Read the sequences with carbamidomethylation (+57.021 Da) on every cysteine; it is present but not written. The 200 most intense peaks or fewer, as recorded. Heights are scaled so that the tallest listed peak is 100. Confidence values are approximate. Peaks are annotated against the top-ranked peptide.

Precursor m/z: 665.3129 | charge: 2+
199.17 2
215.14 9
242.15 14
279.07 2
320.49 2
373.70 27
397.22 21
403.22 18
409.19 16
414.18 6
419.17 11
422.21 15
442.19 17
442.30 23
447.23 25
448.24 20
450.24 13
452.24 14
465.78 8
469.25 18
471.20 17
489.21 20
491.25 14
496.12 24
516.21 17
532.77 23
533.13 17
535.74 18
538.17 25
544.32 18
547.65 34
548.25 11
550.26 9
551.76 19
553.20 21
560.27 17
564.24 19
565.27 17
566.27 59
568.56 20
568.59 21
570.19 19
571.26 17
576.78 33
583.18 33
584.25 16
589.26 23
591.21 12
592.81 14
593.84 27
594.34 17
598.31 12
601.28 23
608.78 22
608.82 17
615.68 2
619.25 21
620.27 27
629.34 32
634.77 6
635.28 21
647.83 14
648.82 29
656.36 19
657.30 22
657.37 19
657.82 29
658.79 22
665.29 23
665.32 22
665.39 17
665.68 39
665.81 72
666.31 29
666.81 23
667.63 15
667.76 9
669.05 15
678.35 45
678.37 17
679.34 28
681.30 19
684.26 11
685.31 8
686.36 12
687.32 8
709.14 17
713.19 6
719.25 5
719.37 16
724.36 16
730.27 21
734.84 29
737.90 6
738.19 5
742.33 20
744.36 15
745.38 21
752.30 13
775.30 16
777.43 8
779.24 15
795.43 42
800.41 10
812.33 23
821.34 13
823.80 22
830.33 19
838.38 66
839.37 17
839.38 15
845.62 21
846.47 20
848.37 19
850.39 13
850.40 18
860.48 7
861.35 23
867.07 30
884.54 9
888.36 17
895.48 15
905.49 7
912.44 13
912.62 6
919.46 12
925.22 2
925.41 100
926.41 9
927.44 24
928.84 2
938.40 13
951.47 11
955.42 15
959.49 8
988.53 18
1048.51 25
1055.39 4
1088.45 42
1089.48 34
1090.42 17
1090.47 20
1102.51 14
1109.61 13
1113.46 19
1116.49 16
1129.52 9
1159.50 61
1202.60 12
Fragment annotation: y3 +FQR = 450.24 | y4 +D = 565.27 | y5 +L = 678.35 | y6 +C = 838.38 | y7 +S = 925.41 | y9 +AY = 1159.50 | b3 +AVA = 242.15 | y4-NH3 = 548.25 | y8-H2O²⁺ = 535.74 | y9-H2O²⁺ = 571.26 | y6 M+1 = 839.38
Leading candidate: AVAYSCLDFQR - fairly high, 90%
Mods: only the fixed ones
Calculated monoisotopic mass: 1328.6183 Da
Precursor error: -5.3 ppm
Intensity explained: 13%
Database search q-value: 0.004
Observed mass: 1328.611 Da

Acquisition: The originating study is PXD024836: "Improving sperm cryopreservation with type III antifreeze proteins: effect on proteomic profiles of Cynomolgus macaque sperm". Sample details: organism: Macaca fascicularis; material: sperm. Enzyme: trypsin. MS/MS acquired on timsTOF Pro.